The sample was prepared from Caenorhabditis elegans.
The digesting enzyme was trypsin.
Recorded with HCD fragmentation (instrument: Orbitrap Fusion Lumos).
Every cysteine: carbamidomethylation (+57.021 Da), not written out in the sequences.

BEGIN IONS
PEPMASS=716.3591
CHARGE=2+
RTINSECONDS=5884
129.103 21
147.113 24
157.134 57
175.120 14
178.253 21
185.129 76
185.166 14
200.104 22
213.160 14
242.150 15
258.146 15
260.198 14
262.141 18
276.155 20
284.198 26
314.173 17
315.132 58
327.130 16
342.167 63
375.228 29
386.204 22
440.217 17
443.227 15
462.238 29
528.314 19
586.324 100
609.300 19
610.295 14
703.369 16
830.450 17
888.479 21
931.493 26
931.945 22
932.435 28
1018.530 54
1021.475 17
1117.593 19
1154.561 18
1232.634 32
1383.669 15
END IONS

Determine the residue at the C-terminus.
That is lysine (K).

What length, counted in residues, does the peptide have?
13 residues.

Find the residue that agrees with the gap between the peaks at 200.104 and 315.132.
The peaks are 115.028 apart, matching aspartate (D) with residue mass 115.027.

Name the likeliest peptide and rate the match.
AQDVSTLMPNDLK - confident, 99%

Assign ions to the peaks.
129.103 [y(1)-H2O]; 147.113 [y(1)]; 200.104 [b(2)]; 260.198 [y(2)]; 315.132 [b(3)]; 327.130 [internal-PND]; 375.228 [y(3)]; 440.217 [internal-PNDL]; 586.324 [y(5)]; 830.450 [y(7)]; 931.493 [y(8)]; 1018.530 [y(9)]; 1117.593 [y(10)]; 1232.634 [y(11)]

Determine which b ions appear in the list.
b2 and b3.

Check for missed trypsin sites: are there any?
The peptide contains none.

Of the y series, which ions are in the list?
y1, y2, y3, y5, y7, y8, y9, y10 and y11.

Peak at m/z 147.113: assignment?
The peak at m/z 147.113 comes from y(1), that is, the last residue (K), charge 1+.